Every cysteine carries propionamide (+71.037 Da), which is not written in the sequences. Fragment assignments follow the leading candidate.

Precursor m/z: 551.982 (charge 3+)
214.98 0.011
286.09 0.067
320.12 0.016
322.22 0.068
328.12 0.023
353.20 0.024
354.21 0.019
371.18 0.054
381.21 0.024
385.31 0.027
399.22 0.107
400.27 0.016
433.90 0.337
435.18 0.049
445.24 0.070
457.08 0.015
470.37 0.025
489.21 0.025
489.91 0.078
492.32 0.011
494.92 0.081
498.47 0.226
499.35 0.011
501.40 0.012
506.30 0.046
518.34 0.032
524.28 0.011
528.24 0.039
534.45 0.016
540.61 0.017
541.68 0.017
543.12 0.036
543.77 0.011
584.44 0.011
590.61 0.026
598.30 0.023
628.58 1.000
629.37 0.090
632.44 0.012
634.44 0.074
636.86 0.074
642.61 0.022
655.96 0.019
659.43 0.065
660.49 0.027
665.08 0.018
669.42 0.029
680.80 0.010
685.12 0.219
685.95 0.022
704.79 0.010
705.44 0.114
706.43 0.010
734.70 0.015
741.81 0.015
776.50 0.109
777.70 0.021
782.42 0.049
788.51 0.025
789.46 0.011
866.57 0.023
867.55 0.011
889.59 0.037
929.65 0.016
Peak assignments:
866.57  y8
433.90  y8^2
498.47  y9^2
628.58  y11^2
685.12  y12^2
494.92  y13^3
286.09  b3
399.22  b4
659.43  b6
788.51  b7
381.21  b4-18
528.24  b5-18
400.27  b4+i
660.49  b6+i
789.46  b7+i
867.55  y8+i
Possible sequences: {"GDLLFLEPGQAKPIR": "high"}
PTMs: none; Elemental formula: C76H124N20O21; Matched intensity: 60%; Bond coverage: 5 of 14; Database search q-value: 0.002; Observed mass: 1652.924 Da; Residues the ladder does not order: G1-D2, F5-L6, P8-R15

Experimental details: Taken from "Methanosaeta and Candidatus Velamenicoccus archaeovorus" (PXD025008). Sample conditions: run type: fraction series; organism: Methanosaeta and Candidatus Velamenicoccus archaeovorus (enrichment culture); material: cells; medium: methanogenic medium with limonene as carbon source; extract: 10 000 S pellet (10kS cells); fraction: gel slice 02. enzyme=trypsin. Which instrument and fragmentation? LTQ Orbitrap Velos and CID. The fragment scans are low resolution (about ±0.5 m/z).